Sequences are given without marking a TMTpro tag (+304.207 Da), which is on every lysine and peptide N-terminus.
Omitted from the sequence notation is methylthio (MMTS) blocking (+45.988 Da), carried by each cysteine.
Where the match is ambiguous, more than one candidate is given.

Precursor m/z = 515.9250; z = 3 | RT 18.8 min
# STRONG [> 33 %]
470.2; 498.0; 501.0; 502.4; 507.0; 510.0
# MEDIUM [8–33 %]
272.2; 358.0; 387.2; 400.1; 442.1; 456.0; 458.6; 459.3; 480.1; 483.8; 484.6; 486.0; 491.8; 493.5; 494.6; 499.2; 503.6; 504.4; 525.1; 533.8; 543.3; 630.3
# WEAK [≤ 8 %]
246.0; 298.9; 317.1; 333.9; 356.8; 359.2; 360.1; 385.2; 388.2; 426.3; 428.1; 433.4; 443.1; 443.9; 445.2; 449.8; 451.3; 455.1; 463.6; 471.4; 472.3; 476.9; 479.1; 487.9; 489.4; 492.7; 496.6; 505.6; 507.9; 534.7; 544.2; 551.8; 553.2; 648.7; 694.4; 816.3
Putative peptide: HGSGSGQ(deam)SPSPSR
How sure: 90%
Calculated monoisotopic mass: 1544.7504 Da
Precursor error: +1.8 ppm
Explained intensity: 24%
Source protein: Hornerin (HRNR, Q86YZ3)
Species: Homo sapiens
Residues the ladder does not order: G2-S5, G6-Q7, P9-R13
Fragment matches: 510.0 is p-H2O+++, 502.4 is b8++, 543.3 is y5+, 442.1 is b1+, 458.6 is b7++, 630.3 is y6+, 272.2 is y5++, 544.2 is y5+ iso1, 428.1 is y4-H2O+, 816.3 is y8+, 443.1 is b1+ iso1

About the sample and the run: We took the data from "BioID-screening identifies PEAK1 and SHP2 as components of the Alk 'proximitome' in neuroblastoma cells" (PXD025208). The sample analysed here came from Homo sapiens. Experimental condition: strain: neuroblastoma cell line expressing inducible ALK-BirA*; material: cells; extract: streptavidin pull-down of biotinylated proteins. The protease used was trypsin. Instrument = Orbitrap Fusion Lumos; fragmentation = CID. Expect fragment mass errors of up to 0.5 m/z.